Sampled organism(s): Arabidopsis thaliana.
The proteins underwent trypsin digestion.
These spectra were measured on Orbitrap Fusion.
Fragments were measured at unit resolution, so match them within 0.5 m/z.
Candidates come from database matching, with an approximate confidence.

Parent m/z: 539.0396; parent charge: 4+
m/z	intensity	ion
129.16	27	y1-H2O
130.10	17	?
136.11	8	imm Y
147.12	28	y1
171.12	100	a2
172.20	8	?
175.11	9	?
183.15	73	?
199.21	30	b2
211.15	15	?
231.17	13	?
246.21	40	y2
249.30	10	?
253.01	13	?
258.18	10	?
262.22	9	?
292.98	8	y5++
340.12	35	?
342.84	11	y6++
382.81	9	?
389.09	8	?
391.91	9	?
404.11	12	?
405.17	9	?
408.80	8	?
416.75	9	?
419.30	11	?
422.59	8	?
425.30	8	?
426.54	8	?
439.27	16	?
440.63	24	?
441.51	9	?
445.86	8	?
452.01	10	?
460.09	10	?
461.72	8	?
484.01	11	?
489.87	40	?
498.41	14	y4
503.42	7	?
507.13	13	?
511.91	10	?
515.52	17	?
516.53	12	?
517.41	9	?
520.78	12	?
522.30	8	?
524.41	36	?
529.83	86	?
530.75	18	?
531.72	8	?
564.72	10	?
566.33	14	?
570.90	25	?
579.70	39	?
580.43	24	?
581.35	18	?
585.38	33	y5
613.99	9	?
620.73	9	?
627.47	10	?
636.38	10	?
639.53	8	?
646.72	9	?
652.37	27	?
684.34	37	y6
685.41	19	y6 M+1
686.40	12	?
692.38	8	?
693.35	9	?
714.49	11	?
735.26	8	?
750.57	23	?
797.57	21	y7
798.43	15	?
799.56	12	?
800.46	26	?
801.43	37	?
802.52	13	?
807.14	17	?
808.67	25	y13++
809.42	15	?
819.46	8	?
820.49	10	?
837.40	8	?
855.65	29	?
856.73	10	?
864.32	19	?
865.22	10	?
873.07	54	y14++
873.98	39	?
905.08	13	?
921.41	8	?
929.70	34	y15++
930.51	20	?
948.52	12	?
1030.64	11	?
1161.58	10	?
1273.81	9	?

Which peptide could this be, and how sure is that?
VVPIEYRQDQQLVSHDVK
Chance of being right: 0.99

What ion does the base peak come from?
It is a2 at m/z 171.12: the first 2 residues (VV), charge 1+, minus CO.

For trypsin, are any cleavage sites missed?
Yes: after R7 (1 in all).